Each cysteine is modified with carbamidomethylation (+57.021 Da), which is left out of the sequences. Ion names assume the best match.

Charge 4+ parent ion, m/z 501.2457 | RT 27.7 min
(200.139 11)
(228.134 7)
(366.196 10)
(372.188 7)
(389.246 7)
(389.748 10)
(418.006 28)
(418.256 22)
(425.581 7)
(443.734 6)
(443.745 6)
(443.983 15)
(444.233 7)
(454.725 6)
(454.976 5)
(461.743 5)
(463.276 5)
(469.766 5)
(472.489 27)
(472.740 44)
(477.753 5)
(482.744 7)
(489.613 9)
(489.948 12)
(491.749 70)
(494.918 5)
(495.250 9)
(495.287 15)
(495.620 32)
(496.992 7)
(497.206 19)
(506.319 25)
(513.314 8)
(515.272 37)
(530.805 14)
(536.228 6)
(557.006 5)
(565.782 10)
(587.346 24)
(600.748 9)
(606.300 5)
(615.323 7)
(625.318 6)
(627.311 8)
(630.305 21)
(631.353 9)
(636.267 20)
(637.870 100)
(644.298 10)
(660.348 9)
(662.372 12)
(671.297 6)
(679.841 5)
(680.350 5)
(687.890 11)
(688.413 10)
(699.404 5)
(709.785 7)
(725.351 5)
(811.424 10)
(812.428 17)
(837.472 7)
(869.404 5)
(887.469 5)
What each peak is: b(6)^2 (372.188); y(15)^4 (443.734); y(8)^2 (443.745); y(16)^4 (472.489); y(16)^4 isotope (472.740); precursor-NH3^4 (496.992); y(4) (515.272); y(10)^2 (565.782); y(11)^2 (630.305); b(5) (644.298); b(12)-H2O^2 (671.297); y(12)^2 (679.841); b(6)-H2O (725.351)
Interpretation: DDREKVEDEAATKPRGW - probable
Mods: none
Theoretical neutral mass: 2000.9552 Da
Error: -0.7 ppm
Explained intensity: 22%
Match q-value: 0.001
Observed mass: 2000.954 Da

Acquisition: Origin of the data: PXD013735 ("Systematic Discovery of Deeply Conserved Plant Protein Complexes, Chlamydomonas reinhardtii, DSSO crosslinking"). Sample: Chlamydomonas reinhardtii. Proteolytic enzyme: chymotrypsin. Fragment spectra were generated by CID and measured on Orbitrap Fusion Lumos.